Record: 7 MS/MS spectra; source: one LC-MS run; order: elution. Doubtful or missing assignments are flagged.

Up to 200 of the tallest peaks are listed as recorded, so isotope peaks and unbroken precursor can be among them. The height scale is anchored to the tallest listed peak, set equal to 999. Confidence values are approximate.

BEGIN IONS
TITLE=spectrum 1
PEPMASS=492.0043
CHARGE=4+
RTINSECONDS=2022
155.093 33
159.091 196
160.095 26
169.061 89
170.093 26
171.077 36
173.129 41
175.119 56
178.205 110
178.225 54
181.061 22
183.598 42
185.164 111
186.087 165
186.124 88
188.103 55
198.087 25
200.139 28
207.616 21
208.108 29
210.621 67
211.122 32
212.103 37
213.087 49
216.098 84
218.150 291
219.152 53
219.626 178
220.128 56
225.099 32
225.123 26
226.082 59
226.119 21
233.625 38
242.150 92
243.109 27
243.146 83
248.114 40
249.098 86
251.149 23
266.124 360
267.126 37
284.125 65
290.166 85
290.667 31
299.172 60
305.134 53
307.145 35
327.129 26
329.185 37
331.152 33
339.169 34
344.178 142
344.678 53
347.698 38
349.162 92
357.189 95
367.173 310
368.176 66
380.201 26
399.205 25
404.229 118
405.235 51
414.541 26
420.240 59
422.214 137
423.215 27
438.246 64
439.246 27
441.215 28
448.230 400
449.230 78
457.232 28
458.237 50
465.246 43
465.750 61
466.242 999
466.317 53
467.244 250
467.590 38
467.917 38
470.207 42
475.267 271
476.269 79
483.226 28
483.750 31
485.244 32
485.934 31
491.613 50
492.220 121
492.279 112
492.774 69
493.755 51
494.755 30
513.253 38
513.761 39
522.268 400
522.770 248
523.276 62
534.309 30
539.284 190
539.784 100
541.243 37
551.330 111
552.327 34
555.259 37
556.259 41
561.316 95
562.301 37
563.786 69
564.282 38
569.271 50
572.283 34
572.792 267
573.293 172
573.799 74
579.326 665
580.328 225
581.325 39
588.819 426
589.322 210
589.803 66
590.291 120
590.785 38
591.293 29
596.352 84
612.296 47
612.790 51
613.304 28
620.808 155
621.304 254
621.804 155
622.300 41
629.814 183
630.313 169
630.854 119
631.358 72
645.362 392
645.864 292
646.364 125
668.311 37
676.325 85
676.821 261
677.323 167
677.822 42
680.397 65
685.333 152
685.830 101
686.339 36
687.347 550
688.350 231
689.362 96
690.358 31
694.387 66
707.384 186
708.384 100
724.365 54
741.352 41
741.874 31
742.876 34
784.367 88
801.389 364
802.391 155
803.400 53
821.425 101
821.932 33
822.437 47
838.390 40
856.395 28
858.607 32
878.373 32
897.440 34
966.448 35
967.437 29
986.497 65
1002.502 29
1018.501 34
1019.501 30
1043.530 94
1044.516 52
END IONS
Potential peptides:
  HQTVLQNTGGKNPDAWAK: medium
Ions assigned:
mz,ion
218.150,y2 +AK
404.229,y3 +W
475.267,y4 +A
590.291,y5 +D
687.347,y6 +P
344.178,y6(2+)
801.389,y7 +N
465.246,y8(2+) +K
493.755,y9(2+) +G
1043.530,y10 +G
522.268,y10(2+)
572.792,y11(2+) +T
629.814,y12(2+) +N
266.124,b2 +HQ
367.173,b3 +T
466.242,b4 +V
233.625,b4(2+)
579.326,b5 +L
290.166,b5(2+)
707.384,b6 +Q
821.425,b7 +N
200.139,y2-18
458.237,y4-17
572.283,y5-18
784.367,y7-17
485.244,y9-17(2+)
563.786,y11-18(2+)
620.808,y12-18(2+)
621.304,y12-17(2+)
685.333,y13-17(2+)
741.874,y14-17(2+)
248.114,b2-18
249.098,b2-17
349.162,b3-18
448.230,b4-18
561.316,b5-18
562.301,b5-17
1018.501,b10-18
438.246,a4
551.330,a5
186.124,internal GK
188.103,internal NT-28
198.087,internal NT-18
212.103,internal NP
213.087,internal PD
216.098,internal NT
242.150,internal LQ
243.109,internal QN
243.146,internal KN
284.125,internal PDA
327.129,internal NPD
357.189,internal GGKN
470.207,internal PDAW
541.243,internal PDAWA
159.091,imm W
160.095,imm W isotope
219.152,y2 isotope
267.126,b2 isotope
290.667,b5(2+) isotope
344.678,y6(2+) isotope
368.176,b3 isotope
405.235,y3 isotope
439.246,a4 isotope
449.230,b4-18 isotope
467.244,b4 isotope
476.269,y4 isotope
522.770,y10(2+) isotope
523.276,y10(2+) 2nd isotope
573.293,y11(2+) isotope
573.799,y11(2+) 2nd isotope
580.328,b5 isotope
591.293,y5 isotope
621.804,y12-17(2+) isotope
622.300,y12-17(2+) 2nd isotope
630.313,y12(2+) isotope
685.830,y13-17(2+) isotope
688.350,y6 isotope
708.384,b6 isotope
802.391,y7 isotope
803.400,y7 2nd isotope
1019.501,b10-18 isotope

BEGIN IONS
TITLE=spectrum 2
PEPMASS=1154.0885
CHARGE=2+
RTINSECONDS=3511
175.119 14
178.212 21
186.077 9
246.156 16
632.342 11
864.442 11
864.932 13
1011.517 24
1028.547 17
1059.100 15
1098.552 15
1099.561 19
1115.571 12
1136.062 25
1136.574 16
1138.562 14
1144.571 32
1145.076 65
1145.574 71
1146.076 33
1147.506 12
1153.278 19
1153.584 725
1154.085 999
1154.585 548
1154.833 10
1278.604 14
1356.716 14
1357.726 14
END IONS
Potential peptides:
  AYKSELEEQLSPVAEETRAR isolated at M+1: fairly high
Modified residues: none
Elemental formula: C98H160N28O36
Source protein: Apolipoprotein E (APOE, Q28502)
Position in protein: 91-110
Ions assigned:
mz,ion
175.119,y1 +R
246.156,y2 +A
632.342,y5 +ETR
1028.547,y9
1115.571,y10 +S
1356.716,y12 +QL
864.442,y15(2+) +LEE
1278.604,b11
1011.517,y9-17
1098.552,y10-17
1144.571,precursor-18(2+)
1145.076,precursor-17(2+)
1153.584,precursor(2+)
1099.561,y10-17 isotope
1145.574,precursor-17(2+) isotope
1146.076,precursor-17(2+) 2nd isotope
1154.085,precursor(2+) isotope
1154.585,precursor(2+) 2nd isotope
1357.726,y12 isotope

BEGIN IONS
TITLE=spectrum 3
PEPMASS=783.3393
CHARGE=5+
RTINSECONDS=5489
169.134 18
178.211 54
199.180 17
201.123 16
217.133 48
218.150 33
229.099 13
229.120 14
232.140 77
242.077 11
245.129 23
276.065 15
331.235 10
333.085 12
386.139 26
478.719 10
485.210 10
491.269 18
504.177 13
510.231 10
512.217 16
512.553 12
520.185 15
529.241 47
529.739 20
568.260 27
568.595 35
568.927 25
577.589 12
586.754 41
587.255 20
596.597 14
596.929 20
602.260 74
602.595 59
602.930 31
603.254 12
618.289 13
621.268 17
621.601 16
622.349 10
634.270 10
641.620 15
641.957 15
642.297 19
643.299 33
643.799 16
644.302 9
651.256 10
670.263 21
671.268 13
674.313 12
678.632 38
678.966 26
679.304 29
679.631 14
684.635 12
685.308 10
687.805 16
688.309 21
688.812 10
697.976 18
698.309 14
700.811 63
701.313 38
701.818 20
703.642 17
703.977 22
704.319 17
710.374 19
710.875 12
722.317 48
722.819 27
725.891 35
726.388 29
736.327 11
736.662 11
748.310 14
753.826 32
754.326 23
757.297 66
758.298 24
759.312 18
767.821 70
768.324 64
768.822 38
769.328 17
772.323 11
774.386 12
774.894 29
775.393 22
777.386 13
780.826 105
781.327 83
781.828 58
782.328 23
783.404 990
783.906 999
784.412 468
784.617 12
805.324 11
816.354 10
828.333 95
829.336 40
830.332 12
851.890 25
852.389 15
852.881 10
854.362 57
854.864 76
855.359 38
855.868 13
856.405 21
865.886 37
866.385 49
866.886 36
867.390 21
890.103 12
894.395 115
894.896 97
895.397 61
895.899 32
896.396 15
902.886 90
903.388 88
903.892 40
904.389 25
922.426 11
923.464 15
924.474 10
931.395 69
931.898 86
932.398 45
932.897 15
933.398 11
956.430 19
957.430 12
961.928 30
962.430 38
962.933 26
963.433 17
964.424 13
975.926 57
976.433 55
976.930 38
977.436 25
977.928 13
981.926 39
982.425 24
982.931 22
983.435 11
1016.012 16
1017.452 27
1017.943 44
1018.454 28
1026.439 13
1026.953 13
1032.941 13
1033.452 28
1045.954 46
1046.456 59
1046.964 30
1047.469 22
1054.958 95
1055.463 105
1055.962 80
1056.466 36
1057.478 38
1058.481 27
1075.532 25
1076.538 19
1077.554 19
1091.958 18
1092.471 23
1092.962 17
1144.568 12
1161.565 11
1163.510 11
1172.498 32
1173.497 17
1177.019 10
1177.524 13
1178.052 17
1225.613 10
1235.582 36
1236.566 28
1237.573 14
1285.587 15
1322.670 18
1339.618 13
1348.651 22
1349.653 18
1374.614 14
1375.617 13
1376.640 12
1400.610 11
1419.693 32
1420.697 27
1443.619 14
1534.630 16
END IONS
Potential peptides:
  C(+39.99)LEVEGHRLC(+57.02)HC(+57.02)PVGYTGPFC(+57.02)DLDTKASC(+57.02)YDGR: medium
Ions assigned:
mz,ion
232.140,y2 +GR
510.231,y4 +YD
670.263,y5 +C(+57.02)
757.297,y6 +S
828.333,y7 +A
956.430,y8 +K
478.719,y8(2+)
1057.478,y9 +T
529.241,y9(2+)
1172.498,y10 +D
586.754,y10(2+)
1285.587,y11 +L
643.299,y11(2+)
1400.610,y12 +D
700.811,y12(2+)
780.826,y13(2+) +C(+57.02)
854.362,y14(2+) +F
902.886,y15(2+) +P
602.260,y15(3+)
931.395,y16(2+) +G
621.268,y16(3+)
981.926,y17(2+) +T
1091.958,y19(2+) +GY
386.139,b3 +C(+39.99)LE
485.210,b4 +V
964.424,b8
1374.614,b11 +LC(+57.02)H
687.805,b11(2+)
1534.630,b12 +C(+57.02)
767.821,b12(2+)
512.217,b12(3+)
816.354,b13(2+) +P
865.886,b14(2+) +V
577.589,b14(3+)
894.395,b15(2+) +G
596.597,b15(3+)
975.926,b16(2+) +Y
1026.439,b17(2+) +T
684.635,b17(3+)
1054.958,b18(2+) +G
703.642,b18(3+)
1177.019,b20(2+) +PF
759.312,b12-17(2+)
1017.452,b17-18(2+)
1017.943,b17-17(2+)
1045.954,b18-18(2+)
229.099,a2
201.123,internal EV-28
217.133,internal PF-28
229.120,internal EV
245.129,internal PF
276.065,internal C(+57.02)D
504.177,internal C(+57.02)DLD
520.185,internal PFC(+57.02)D
512.553,b12(3+) isotope
529.739,y9(2+) isotope
587.255,y10(2+) isotope
596.929,b15(3+) isotope
602.595,y15(3+) isotope
602.930,y15(3+) 2nd isotope
621.601,y16(3+) isotope
643.799,y11(2+) isotope
644.302,y11(2+) 2nd isotope
671.268,y5 isotope
688.309,b11(2+) isotope
688.812,b11(2+) 2nd isotope
701.313,y12(2+) isotope
701.818,y12(2+) 2nd isotope
703.977,b18(3+) isotope
758.298,y6 isotope
768.324,b12(2+) isotope
768.822,b12(2+) 2nd isotope
769.328,b12(2+) 3rd isotope
781.327,y13(2+) isotope
781.828,y13(2+) 2nd isotope
782.328,y13(2+) 3rd isotope
829.336,y7 isotope
830.332,y7 2nd isotope
854.864,y14(2+) isotope
855.359,y14(2+) 2nd isotope
866.385,b14(2+) isotope
866.886,b14(2+) 2nd isotope
867.390,b14(2+) 3rd isotope
894.896,b15(2+) isotope
895.397,b15(2+) 2nd isotope
895.899,b15(2+) 3rd isotope
903.388,y15(2+) isotope
903.892,y15(2+) 2nd isotope
904.389,y15(2+) 3rd isotope
931.898,y16(2+) isotope
932.398,y16(2+) 2nd isotope
932.897,y16(2+) 3rd isotope
957.430,y8 isotope
976.433,b16(2+) isotope
976.930,b16(2+) 2nd isotope
977.436,b16(2+) 3rd isotope
982.425,y17(2+) isotope
982.931,y17(2+) 2nd isotope
983.435,y17(2+) 3rd isotope
1046.456,b18-18(2+) isotope
1046.964,b18-18(2+) 2nd isotope
1047.469,b18-18(2+) 3rd isotope
1055.463,b18(2+) isotope
1055.962,b18(2+) 2nd isotope
1056.466,b18(2+) 3rd isotope
1058.481,y9 isotope
1173.497,y10 isotope
1177.524,b20(2+) isotope
1375.617,b11 isotope

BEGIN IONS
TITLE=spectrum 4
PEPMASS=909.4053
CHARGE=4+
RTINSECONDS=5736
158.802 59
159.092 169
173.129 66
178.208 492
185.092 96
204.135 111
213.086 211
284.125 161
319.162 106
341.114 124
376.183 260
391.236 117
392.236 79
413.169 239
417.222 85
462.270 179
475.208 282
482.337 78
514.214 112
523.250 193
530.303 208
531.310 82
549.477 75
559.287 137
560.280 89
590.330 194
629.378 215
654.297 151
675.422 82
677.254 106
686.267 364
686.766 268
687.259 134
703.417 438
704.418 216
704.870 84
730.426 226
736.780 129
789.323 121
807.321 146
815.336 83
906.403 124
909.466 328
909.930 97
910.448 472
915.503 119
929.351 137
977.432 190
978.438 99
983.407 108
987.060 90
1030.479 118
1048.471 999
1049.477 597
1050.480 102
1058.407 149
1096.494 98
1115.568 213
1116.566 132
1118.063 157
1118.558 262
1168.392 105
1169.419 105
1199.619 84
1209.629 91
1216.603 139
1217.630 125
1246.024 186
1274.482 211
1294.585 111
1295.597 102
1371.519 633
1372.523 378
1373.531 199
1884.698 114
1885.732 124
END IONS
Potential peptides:
  KC(+57.02)SGTEGSVAAPPPVAQLPDAETPSEEDC(+57.02)MFGN(+0.98)GK: fairly high
Modified residues: carbamidomethylation on C2, carbamidomethylation on C29 and deamidation on N33
Elemental formula: C151H236N40O58S3
Source protein: Plasminogen (PLG, P12545)
Position in protein: 453-487
Ions assigned:
mz,ion
204.135,y2 +GK
319.162,y3 +N(+0.98)
376.183,y4 +G
523.250,y5 +F
654.297,y6 +M
929.351,y8 +DC(+57.02)
1058.407,y9 +E
1274.482,y11 +SE
1371.519,y12 +P
686.267,y12(2+)
736.780,y13(2+) +T
1884.698,y17
807.321,b8
906.403,b9 +V
977.432,b10 +A
1048.471,b11 +A
1169.419,y10-18
677.254,y12-18(2+)
789.323,b8-18
1030.479,b11-18
185.092,internal PS
213.086,internal PD
284.125,internal PDA
391.236,internal PPPV
413.169,internal PDAE
462.270,internal PPPVA
514.214,internal PDAET
590.330,internal PPPVAQ
686.766,y12(2+) isotope
978.438,b10 isotope
1049.477,b11 isotope
1050.480,b11 2nd isotope
1372.523,y12 isotope
1373.531,y12 2nd isotope

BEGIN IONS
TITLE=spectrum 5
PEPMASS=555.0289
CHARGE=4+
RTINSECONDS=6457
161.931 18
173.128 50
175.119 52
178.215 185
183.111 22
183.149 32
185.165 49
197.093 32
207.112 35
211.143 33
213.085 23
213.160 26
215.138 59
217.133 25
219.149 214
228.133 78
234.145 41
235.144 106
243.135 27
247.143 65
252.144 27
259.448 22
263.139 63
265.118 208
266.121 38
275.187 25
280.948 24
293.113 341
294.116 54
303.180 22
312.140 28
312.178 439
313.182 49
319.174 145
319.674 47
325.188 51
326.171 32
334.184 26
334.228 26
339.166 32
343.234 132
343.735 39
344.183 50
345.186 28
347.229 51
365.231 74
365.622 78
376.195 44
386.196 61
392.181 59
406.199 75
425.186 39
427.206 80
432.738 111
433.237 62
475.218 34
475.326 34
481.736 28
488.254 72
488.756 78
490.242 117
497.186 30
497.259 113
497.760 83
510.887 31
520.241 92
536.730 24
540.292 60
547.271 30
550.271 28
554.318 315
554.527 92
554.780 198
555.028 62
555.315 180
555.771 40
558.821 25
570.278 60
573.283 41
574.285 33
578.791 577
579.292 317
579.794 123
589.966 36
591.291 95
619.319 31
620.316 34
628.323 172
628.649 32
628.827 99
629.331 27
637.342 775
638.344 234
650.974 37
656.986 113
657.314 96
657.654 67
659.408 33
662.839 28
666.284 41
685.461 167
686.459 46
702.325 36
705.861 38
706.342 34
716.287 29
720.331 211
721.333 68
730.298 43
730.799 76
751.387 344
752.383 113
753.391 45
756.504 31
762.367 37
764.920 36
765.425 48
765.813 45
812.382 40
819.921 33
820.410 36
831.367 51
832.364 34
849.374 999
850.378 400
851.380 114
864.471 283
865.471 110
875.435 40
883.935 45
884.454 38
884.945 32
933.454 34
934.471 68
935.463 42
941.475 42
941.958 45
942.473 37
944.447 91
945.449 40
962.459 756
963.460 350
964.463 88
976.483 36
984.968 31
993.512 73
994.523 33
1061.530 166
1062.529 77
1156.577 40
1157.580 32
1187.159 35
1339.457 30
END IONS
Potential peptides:
  (-18.01)-EGAIHTEELVYELNPLDHR: medium
Ions assigned:
mz,ion
175.119,y1 +R
312.178,y2 +H
427.206,y3 +D
540.292,y4 +L
637.342,y5 +P
319.174,y5(2+)
751.387,y6 +N
376.195,y6(2+)
864.471,y7 +L
432.738,y7(2+)
993.512,y8 +E
497.259,y8(2+)
1156.577,y9 +Y
578.791,y9(2+)
386.196,y9(3+)
628.323,y10(2+) +V
490.242,b5
591.291,b6 +T
720.331,b7 +E
849.374,b8 +E
425.186,b8(2+)
962.459,b9 +L
481.736,b9(2+)
1061.530,b10 +V
620.316,y5-17
976.483,y8-17
488.254,y8-18(2+)
570.278,y9-17(2+)
573.283,b6-18
702.325,b7-18
831.367,b8-18
944.447,b9-18
555.028,precursor(4+)
183.149,internal PL-28
185.165,internal LV-28
211.143,internal PL
213.160,internal LV
215.138,internal EL-28
228.133,internal LN
235.144,internal VY-28
243.135,internal EL
263.139,internal VY
265.118,internal YE-28
293.113,internal YE
325.188,internal LNP
326.171,internal PLD
392.181,internal VYE
406.199,internal YEL
520.241,internal YELN
266.121,internal YE-28 isotope
294.116,internal YE isotope
313.182,y2 isotope
319.674,y5(2+) isotope
433.237,y7(2+) isotope
488.756,y8-18(2+) isotope
497.760,y8(2+) isotope
579.292,y9(2+) isotope
579.794,y9(2+) 2nd isotope
628.827,y10(2+) isotope
629.331,y10(2+) 2nd isotope
638.344,y5 isotope
721.333,b7 isotope
752.383,y6 isotope
753.391,y6 2nd isotope
832.364,b8-18 isotope
850.378,b8 isotope
851.380,b8 2nd isotope
865.471,y7 isotope
945.449,b9-18 isotope
963.460,b9 isotope
964.463,b9 2nd isotope
994.523,y8 isotope
1062.529,b10 isotope
1157.580,y9 isotope

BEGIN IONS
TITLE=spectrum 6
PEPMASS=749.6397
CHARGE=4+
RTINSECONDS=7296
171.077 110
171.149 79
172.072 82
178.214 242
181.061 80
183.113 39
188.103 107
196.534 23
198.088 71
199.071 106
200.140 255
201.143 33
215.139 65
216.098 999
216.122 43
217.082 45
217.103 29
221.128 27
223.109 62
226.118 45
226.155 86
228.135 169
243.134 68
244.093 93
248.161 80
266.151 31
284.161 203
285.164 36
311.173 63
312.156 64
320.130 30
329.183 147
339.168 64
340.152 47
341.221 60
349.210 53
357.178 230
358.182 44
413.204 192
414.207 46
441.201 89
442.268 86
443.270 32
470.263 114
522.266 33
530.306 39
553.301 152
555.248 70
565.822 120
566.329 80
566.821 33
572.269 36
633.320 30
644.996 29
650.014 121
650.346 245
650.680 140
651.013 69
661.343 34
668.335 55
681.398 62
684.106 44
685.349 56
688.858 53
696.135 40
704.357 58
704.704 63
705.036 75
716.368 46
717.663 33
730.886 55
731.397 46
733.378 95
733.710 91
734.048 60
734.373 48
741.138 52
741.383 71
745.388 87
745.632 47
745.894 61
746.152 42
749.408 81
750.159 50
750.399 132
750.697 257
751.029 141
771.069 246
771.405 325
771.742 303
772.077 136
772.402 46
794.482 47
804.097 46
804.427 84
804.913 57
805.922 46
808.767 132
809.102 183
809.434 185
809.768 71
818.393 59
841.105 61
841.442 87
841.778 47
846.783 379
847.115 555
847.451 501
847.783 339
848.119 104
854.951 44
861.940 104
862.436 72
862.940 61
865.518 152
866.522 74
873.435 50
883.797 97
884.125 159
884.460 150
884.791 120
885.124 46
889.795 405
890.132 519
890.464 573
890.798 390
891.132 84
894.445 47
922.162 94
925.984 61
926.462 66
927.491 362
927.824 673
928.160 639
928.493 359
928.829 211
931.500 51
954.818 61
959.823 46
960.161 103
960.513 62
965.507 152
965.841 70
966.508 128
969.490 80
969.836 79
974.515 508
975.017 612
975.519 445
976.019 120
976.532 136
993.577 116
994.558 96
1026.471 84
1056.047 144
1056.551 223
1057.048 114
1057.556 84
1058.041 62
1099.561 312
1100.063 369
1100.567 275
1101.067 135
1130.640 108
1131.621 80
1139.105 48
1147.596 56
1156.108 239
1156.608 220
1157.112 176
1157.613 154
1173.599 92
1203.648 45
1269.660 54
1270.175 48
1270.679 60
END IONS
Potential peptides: not identified

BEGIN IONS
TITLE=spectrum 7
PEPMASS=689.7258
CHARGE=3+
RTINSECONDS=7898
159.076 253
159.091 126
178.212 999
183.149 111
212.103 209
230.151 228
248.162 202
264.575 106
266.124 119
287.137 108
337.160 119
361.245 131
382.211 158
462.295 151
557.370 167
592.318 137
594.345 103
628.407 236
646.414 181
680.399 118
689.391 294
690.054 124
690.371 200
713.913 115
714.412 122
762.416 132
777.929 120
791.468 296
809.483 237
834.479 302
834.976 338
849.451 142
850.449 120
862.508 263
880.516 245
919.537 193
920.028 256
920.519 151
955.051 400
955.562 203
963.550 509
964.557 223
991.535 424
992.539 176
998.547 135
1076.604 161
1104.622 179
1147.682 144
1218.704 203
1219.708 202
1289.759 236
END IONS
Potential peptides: no confident match

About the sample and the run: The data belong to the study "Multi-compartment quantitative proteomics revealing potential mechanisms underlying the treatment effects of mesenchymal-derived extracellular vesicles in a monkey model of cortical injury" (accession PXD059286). The sample was taken from Macaca mulatta. High Select depletion of abundant plasma proteins, detergent-cocktail extraction, precipitation and on-pellet trypsin digestion (SEPOD); nano-LC on 65 cm CSH C18 column, 180 min gradient, Orbitrap Fusion Lumos DDA, 240k MS1, HCD MS2 in Orbitrap. Sample conditions: material: depleted plasma; health: cortical injury of primary motor cortex; time: 14 days after injury (before second infusion). Peptides were generated by digestion with trypsin. The measurements used Orbitrap Fusion Lumos as the mass spectrometer and HCD for fragmentation.